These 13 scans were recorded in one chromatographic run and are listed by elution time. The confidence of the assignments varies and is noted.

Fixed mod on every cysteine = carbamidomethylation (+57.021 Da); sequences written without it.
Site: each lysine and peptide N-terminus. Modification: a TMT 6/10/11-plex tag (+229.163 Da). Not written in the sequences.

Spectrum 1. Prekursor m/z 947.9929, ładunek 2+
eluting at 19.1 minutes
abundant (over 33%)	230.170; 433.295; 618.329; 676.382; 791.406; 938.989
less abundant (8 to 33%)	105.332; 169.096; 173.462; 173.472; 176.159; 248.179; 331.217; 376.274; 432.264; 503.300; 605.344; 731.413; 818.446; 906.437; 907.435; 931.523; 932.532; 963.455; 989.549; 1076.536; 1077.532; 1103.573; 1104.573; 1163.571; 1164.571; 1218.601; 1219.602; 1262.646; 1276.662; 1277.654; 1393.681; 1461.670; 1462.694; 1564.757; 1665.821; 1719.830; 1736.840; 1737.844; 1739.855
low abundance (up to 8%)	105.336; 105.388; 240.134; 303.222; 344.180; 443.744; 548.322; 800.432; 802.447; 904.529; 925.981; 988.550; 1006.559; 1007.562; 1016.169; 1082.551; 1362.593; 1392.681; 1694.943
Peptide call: TTADLSLGN(deam)DAGDGK selected as M+1
Estimated confidence: highly likely
Ions assigned: 376.274 = y1 | 433.295 = y2 | 548.322 = y3 | 605.344 = y4 | 676.382 = y5 | 791.406 = y6 | 906.437 = y7 | 963.455 = y8 | 1076.536 = y9 | 1163.571 = y10 | 1276.662 = y11 | 331.217 = b1 | 432.264 = b2 | 503.300 = b3 | 618.329 = b4 | 731.413 = b5 | 818.446 = b6 | 931.523 = b7 | 988.550 = b8 | 1103.573 = b9 | 1218.601 = b10 | 1461.670 = b13 | 800.432 = b6-H2O | 303.222 = a1 | 230.170 = intact tag | 907.435 = y7 M+1 | 932.532 = b7 M+1 | 989.549 = b8 M+1 | 1077.532 = y9 M+1 | 1104.573 = b9 M+1 | 1164.571 = y10 M+1 | 1219.602 = b10 M+1 | 1277.654 = y11 M+1

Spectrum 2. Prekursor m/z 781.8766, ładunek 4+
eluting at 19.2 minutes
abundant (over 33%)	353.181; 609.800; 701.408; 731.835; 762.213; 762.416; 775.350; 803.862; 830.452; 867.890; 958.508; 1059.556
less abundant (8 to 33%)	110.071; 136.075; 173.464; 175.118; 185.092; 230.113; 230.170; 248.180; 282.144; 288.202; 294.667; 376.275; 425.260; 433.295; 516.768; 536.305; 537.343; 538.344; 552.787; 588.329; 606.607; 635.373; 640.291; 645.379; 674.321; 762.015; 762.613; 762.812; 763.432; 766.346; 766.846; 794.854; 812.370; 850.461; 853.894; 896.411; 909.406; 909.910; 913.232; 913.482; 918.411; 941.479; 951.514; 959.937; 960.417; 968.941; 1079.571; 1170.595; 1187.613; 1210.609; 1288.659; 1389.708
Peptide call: SRDPFAEADEDSGQTTQTQEYIHIR selected as M+1
Estimated confidence: almost certain
Ions assigned: 175.118 = y1 | 288.202 = y2 | 425.260 = y3 | 538.344 = y4 | 701.408 = y5 | 830.452 = y6 | 958.508 = y7 | 1059.556 = y8 | 1187.613 = y9 | 1288.659 = y10 | 1389.708 = y11 | 588.329 = b3 | 294.667 = b3(2+) | 516.768 = b7(2+) | 609.800 = b9(2+) | 674.321 = b10(2+) | 731.835 = b11(2+) | 775.350 = b12(2+) | 803.862 = b13(2+) | 867.890 = b14(2+) | 918.411 = b15(2+) | 968.941 = b16(2+) | 941.479 = y7-NH3 | 1170.595 = y9-NH3 | 766.346 = b12-H2O(2+) | 794.854 = b13-H2O(2+) | 909.406 = b15-H2O(2+) | 959.937 = b16-H2O(2+) | 960.417 = b16-NH3(2+) | 230.113 = int(QT) | 110.071 = H immonium | 136.075 = Y immonium | 230.170 = intact tag | 766.846 = b12-H2O(2+) M+1 | 909.910 = b15-H2O(2+) M+1

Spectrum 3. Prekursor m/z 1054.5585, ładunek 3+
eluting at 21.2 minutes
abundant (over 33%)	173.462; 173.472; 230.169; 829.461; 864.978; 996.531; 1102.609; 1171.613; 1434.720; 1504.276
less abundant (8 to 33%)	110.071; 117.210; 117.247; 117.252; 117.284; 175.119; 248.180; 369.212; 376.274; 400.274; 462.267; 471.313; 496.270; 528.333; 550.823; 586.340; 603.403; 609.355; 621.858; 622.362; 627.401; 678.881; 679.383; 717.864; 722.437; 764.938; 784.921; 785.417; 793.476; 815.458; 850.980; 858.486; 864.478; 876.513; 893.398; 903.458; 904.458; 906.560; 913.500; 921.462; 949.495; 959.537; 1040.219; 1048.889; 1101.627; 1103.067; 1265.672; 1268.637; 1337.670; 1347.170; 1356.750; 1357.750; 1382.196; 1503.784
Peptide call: HEIIALHGAANPN(deam)GAQAYPQCINIK selected as M+2
Estimated confidence: more likely than not
Lower-ranked matches: HEIIALHGAANPNGAQAYPQ(deam)CINIK selected as M+2 (less likely)
Ions assigned (first sequence): 376.274 = y1 | 603.403 = y3 | 876.513 = y5 | 1101.627 = y7 | 496.270 = b2 | 609.355 = b3 | 722.437 = b4 | 793.476 = b5 | 906.560 = b6 | 550.823 = b8(2+) | 586.340 = b9(2+) | 621.858 = b10(2+) | 1356.750 = b11 | 678.881 = b11(2+) | 784.921 = b13(2+) | 904.458 = b16-NH3(2+) | 110.071 = H immonium | 230.169 = intact tag | 622.362 = b10(2+) M+1 | 679.383 = b11(2+) M+1 | 785.417 = b13(2+) M+1 | 1357.750 = b11 M+1

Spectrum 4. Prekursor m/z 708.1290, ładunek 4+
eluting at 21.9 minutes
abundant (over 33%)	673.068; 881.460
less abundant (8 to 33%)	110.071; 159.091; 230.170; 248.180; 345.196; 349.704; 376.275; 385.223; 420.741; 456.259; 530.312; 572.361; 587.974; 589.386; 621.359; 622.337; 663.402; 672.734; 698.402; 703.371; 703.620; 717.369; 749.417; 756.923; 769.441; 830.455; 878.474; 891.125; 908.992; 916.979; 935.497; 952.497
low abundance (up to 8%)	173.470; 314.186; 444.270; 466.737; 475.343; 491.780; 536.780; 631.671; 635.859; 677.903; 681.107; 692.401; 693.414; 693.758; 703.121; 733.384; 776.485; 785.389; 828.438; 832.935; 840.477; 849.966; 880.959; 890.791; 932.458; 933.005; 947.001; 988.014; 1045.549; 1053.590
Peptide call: N(deam)GKQPTGQLEWGHWCNVK selected as M+2
Estimated confidence: highly likely
Ions assigned: 376.275 = y1 | 475.343 = y2 | 589.386 = y3 | 749.417 = y4 | 935.497 = y5 | 536.780 = y6(2+) | 828.438 = y17(3+) | 345.196 = b1 | 444.270 = b4(2+) | 635.859 = b8(2+) | 692.401 = b9(2+) | 756.923 = b10(2+) | 849.966 = b11(2+) | 878.474 = b12(2+) | 947.001 = b13(2+) | 631.671 = b13(3+) | 572.361 = y3-NH3 | 703.121 = precursor-H2O(4+) | 703.371 = precursor-NH3(4+) | 110.071 = H immonium | 159.091 = W immonium | 230.170 = intact tag | 703.620 = precursor-NH3(4+) M+1

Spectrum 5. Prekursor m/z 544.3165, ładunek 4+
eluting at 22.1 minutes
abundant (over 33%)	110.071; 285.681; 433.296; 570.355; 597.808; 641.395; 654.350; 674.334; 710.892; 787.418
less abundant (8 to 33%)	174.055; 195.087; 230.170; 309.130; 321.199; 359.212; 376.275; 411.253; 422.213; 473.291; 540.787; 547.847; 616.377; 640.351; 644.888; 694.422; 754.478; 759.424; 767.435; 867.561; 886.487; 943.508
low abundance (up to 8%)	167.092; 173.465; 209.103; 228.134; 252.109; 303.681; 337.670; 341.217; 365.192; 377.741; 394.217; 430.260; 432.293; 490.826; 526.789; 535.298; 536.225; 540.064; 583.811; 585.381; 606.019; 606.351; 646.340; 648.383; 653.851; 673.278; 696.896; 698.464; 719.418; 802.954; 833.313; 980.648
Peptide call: EPW(diox)IVGHNILIAHGK
Estimated confidence: highly likely
Ions assigned: 376.275 = y1 | 433.296 = y2 | 570.355 = y3 | 285.681 = y3(2+) | 641.395 = y4 | 321.199 = y4(2+) | 754.478 = y5 | 377.741 = y5(2+) | 867.561 = y6 | 980.648 = y7 | 490.826 = y7(2+) | 547.847 = y8(2+) | 616.377 = y9(2+) | 411.253 = y9(3+) | 644.888 = y10(2+) | 430.260 = y10(3+) | 694.422 = y11(2+) | 606.019 = y14(3+) | 359.212 = b1 | 674.334 = b3 | 787.418 = b4 | 886.487 = b5 | 943.508 = b6 | 540.787 = b7(2+) | 597.808 = b8(2+) | 654.350 = b9(2+) | 710.892 = b10(2+) | 767.435 = b11(2+) | 802.954 = b12(2+) | 646.340 = a3 | 759.424 = a4 | 540.064 = precursor-NH3(4+) | 167.092 = int(GH-CO) | 195.087 = int(GH) | 209.103 = int(AH) | 228.134 = int(NI) | 252.109 = int(HN) | 309.130 = int(GHN) | 341.217 = int(NIL) | 365.192 = int(HNI) | 422.213 = int(GHNI) | 110.071 = H immonium | 230.170 = intact tag | 606.351 = y14(3+) M+1

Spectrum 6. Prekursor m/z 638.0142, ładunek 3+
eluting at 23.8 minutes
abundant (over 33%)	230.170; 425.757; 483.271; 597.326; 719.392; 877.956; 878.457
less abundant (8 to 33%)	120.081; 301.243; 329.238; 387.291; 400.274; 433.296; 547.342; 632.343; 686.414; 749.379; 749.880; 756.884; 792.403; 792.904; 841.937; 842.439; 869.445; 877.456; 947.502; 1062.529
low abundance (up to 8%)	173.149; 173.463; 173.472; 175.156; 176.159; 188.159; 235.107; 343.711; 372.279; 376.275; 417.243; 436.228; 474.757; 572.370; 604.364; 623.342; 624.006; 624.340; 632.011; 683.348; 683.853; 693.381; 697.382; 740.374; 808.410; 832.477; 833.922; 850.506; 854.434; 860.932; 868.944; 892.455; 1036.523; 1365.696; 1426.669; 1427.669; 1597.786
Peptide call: unidentified

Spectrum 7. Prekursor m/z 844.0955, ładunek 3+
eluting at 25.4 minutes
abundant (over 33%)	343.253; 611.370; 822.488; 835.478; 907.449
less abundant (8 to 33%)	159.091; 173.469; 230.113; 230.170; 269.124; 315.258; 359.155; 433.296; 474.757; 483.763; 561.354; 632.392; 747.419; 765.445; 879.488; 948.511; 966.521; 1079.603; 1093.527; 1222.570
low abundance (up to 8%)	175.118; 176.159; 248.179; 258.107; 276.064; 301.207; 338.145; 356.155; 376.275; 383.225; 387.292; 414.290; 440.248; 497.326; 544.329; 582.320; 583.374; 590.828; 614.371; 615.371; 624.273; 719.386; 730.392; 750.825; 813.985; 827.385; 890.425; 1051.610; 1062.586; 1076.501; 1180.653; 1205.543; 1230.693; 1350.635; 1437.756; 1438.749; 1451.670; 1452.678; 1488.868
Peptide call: unassigned

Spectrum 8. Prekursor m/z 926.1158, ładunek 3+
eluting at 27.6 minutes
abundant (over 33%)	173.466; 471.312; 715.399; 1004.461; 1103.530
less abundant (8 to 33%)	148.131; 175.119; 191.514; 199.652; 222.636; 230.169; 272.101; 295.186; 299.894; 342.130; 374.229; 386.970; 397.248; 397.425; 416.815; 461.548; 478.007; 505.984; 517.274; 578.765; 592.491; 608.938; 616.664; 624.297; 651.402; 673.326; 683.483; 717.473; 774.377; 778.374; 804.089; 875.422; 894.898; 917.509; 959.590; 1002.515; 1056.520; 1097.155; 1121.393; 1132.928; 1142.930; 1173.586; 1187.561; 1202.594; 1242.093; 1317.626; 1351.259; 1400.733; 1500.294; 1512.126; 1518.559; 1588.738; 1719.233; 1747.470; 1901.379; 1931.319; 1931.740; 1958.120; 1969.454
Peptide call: LGAPM(ox)PDEMGTIDVVETQEIGGDR selected as M+1
Estimated confidence: almost certain
Ions assigned: 175.119 = y1 | 517.274 = y5 | 774.377 = y7 | 875.422 = y8 | 1004.461 = y9 | 1103.530 = y10 | 1202.594 = y11 | 1317.626 = y12 | 471.312 = b3 | 715.399 = b5 | 1056.520 = b8 | 1187.561 = b9 | 651.402 = b5-CH4SO | 342.130 = int(PDE) | 230.169 = intact tag

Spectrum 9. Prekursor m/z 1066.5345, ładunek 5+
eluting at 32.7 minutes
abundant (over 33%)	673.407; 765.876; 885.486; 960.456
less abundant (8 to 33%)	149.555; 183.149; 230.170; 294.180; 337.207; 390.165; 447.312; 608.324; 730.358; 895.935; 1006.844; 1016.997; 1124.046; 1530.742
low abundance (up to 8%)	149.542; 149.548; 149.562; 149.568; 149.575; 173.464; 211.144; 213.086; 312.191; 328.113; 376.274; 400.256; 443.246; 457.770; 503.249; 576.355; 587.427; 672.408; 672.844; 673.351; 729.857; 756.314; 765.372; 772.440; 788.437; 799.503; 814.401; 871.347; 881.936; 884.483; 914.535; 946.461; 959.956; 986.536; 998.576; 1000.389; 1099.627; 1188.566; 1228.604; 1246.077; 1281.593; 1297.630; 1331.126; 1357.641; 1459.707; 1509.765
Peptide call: KPDDWDEDAPYEIVDEDAVKPDDWLEDEPLTIPDPEAK selected as M+2
Estimated confidence: almost certain
Ions assigned: 376.274 = y1 | 447.312 = y2 | 576.355 = y3 | 673.407 = y4 | 337.207 = y4(2+) | 788.437 = y5 | 885.486 = y6 | 443.246 = y6(2+) | 998.576 = y7 | 1099.627 = y8 | 587.427 = b1 | 799.503 = b3 | 400.256 = b3(2+) | 914.535 = b4 | 457.770 = b4(2+) | 608.324 = b6(2+) | 672.844 = b7(2+) | 1459.707 = b8 | 730.358 = b8(2+) | 1530.742 = b9 | 765.876 = b9(2+) | 814.401 = b10(2+) | 895.935 = b11(2+) | 960.456 = b12(2+) | 1016.997 = b13(2+) | 1124.046 = b15(2+) | 1188.566 = b16(2+) | 1246.077 = b17(2+) | 1281.593 = b18(2+) | 1331.126 = b19(2+) | 1509.765 = b20(2+) | 1006.844 = b20(3+) | 183.149 = int(PL-CO) | 211.144 = int(PL) | 213.086 = int(PD) | 294.180 = int(PLT-H2O) | 312.191 = int(PLT) | 328.113 = int(PDD) | 390.165 = int(PYE) | 503.249 = int(PYEI) | 756.314 = int(PDDWLE) | 230.170 = intact tag | 673.351 = b7(2+) M+1

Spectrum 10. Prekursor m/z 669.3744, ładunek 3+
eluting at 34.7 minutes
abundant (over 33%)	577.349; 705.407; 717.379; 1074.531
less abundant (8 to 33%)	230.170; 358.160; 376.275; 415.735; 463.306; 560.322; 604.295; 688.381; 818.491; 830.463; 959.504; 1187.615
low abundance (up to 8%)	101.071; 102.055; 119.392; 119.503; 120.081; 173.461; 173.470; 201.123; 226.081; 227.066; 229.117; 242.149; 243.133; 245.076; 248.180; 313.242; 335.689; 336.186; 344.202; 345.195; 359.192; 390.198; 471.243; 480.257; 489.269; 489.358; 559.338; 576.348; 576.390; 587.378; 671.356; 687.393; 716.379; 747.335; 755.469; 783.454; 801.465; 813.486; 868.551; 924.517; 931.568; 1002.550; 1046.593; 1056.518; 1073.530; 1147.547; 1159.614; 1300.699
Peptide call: CVDILQ(deam)DILQNSK selected as M+1
Estimated confidence: highly likely
Ions assigned: 376.275 = y1 | 463.306 = y2 | 577.349 = y3 | 705.407 = y4 | 818.491 = y5 | 931.568 = y6 | 1046.593 = y7 | 390.198 = b1 | 489.269 = b2 | 604.295 = b3 | 717.379 = b4 | 830.463 = b5 | 959.504 = b6 | 1074.531 = b7 | 1187.615 = b8 | 1300.699 = b9 | 559.338 = y3-H2O | 560.322 = y3-NH3 | 687.393 = y4-H2O | 688.381 = y4-NH3 | 344.202 = y4-H2O(2+) | 801.465 = y5-NH3 | 1056.518 = b7-H2O | 1159.614 = a8 | 201.123 = int(DI-CO) | 229.117 = int(DI) | 242.149 = int(LQ) | 243.133 = int(LQ(deam)) | 245.076 = int(Q(deam)D) | 358.160 = int(LQ(deam)D) | 471.243 = int(DILQ(deam)) | 101.071 = Q immonium | 230.170 = intact tag

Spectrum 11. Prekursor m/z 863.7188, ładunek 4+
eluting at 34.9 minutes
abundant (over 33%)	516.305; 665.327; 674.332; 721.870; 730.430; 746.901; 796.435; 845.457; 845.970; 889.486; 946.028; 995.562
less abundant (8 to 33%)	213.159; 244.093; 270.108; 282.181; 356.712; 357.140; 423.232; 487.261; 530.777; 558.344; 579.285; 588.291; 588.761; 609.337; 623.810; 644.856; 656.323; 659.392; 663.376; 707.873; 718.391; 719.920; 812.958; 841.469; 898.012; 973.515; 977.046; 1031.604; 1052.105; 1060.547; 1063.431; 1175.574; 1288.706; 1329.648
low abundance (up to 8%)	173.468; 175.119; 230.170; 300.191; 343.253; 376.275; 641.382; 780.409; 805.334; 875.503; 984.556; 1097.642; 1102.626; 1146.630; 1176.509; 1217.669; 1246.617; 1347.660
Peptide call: IGGTTADQSDATIVLSVVGFAADGEALKER selected as M+2
Estimated confidence: almost certain
Ions assigned: 175.119 = y1 | 1031.604 = y7 | 516.305 = y7(2+) | 1146.630 = y8 | 1217.669 = y9 | 609.337 = y9(2+) | 1288.706 = y10 | 644.856 = y10(2+) | 718.391 = y11(2+) | 746.901 = y12(2+) | 796.435 = y13(2+) | 845.970 = y14(2+) | 889.486 = y15(2+) | 946.028 = y16(2+) | 995.562 = y17(2+) | 1052.105 = y18(2+) | 1102.626 = y19(2+) | 343.253 = b1 | 558.344 = b4 | 659.392 = b5 | 730.430 = b6 | 845.457 = b7 | 973.515 = b8 | 1060.547 = b9 | 1175.574 = b10 | 1246.617 = b11 | 1347.660 = b12 | 641.382 = b5-H2O | 1329.648 = b12-H2O | 213.159 = int(IV) | 244.093 = int(DQ) | 282.181 = int(VLS-H2O) | 300.191 = int(VLS) | 230.170 = intact tag

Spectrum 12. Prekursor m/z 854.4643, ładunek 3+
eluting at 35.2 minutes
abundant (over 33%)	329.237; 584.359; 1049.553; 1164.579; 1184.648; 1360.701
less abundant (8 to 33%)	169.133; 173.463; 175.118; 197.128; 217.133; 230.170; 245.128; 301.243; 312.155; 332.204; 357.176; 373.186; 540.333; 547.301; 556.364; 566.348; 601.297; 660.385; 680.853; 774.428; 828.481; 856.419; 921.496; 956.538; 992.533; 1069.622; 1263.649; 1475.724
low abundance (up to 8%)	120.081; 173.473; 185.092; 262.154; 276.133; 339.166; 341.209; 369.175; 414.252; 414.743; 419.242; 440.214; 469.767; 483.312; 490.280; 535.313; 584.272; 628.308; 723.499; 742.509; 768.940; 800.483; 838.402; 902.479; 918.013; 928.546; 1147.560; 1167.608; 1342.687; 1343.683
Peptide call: VPGTPFQLDP(ox)VNGAFNIGAMIR selected as M+2
Estimated confidence: highly likely
Ions assigned: 175.118 = y1 | 419.242 = y3 | 490.280 = y4 | 547.301 = y5 | 660.385 = y6 | 774.428 = y7 | 921.496 = y8 | 992.533 = y9 | 1049.553 = y10 | 329.237 = b1 | 483.312 = b3 | 584.359 = b4 | 828.481 = b6 | 956.538 = b7 | 1069.622 = b8 | 1184.648 = b9 | 566.348 = b4-H2O | 301.243 = a1 | 556.364 = a4 | 800.483 = a6 | 928.546 = a7 | 217.133 = int(PF-CO) | 245.128 = int(PF) | 276.133 = int(FQ) | 357.176 = int(QLD) | 373.186 = int(PFQ) | 601.297 = int(PFQLD) | 628.308 = int(PGTPFQ) | 120.081 = F immonium | 230.170 = intact tag

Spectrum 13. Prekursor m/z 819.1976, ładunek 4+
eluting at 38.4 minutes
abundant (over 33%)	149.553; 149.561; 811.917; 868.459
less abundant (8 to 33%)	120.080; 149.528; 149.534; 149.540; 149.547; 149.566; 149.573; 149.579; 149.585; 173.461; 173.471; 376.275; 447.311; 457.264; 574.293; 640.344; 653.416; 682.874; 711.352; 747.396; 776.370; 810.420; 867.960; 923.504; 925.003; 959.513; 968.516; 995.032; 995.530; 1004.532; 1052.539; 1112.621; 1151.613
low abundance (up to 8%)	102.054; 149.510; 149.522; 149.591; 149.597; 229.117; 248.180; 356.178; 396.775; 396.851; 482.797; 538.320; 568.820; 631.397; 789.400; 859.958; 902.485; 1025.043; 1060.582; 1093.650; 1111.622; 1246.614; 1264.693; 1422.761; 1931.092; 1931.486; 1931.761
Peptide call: KFETGDLDEEILSAIVEIVHAAQER selected as M+3
Estimated confidence: almost certain
Ions assigned: 574.293 = y5 | 711.352 = y6 | 356.178 = y6(2+) | 810.420 = y7 | 923.504 = y8 | 1052.539 = y9 | 1151.613 = y10 | 1264.693 = y11 | 1422.761 = y13 | 482.797 = b4(2+) | 568.820 = b6(2+) | 682.874 = b8(2+) | 747.396 = b9(2+) | 811.917 = b10(2+) | 868.459 = b11(2+) | 925.003 = b12(2+) | 968.516 = b13(2+) | 1060.582 = b15(2+) | 959.513 = b13-H2O(2+) | 995.032 = b14-H2O(2+) | 995.530 = b14-NH3(2+) | 229.117 = int(DL) | 102.054 = E immonium | 120.080 = F immonium

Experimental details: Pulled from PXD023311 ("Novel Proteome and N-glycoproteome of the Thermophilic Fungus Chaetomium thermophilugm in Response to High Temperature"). Sample origin: Thermochaetoides thermophila. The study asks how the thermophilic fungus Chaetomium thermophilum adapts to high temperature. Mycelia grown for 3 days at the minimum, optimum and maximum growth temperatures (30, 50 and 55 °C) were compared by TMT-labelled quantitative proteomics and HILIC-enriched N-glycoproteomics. Proteins were digested with trypsin. MS instrument: Q Exactive Plus | fragmentation: HCD.